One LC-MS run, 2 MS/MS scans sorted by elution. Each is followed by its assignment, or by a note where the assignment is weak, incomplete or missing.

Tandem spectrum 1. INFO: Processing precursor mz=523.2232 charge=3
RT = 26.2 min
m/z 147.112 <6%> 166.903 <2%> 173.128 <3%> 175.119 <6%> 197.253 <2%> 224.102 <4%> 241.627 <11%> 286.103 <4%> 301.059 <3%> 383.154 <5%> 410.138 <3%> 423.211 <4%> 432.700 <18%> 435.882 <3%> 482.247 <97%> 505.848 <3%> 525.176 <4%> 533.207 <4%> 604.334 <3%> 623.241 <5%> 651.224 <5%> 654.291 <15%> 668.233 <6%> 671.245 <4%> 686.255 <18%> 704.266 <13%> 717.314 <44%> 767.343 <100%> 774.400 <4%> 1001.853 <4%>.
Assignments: -
Interpretation: no confident match
Observed mass: 1566.648 Da

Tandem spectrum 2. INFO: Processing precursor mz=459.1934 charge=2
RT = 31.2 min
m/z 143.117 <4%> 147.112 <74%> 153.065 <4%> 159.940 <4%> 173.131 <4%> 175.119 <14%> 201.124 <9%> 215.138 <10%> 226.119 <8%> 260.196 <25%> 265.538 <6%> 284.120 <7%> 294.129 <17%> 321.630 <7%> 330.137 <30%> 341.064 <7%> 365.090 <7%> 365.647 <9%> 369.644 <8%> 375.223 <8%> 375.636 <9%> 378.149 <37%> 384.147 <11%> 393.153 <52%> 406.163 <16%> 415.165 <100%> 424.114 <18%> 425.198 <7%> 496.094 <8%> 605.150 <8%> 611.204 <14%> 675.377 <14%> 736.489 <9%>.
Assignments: -
Interpretation: none found
Observed mass: 916.372 Da

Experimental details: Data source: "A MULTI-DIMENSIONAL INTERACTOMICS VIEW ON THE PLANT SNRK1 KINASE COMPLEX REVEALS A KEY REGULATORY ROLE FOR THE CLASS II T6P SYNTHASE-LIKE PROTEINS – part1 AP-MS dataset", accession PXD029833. The specimen is from Arabidopsis thaliana. The digestion used trypsin.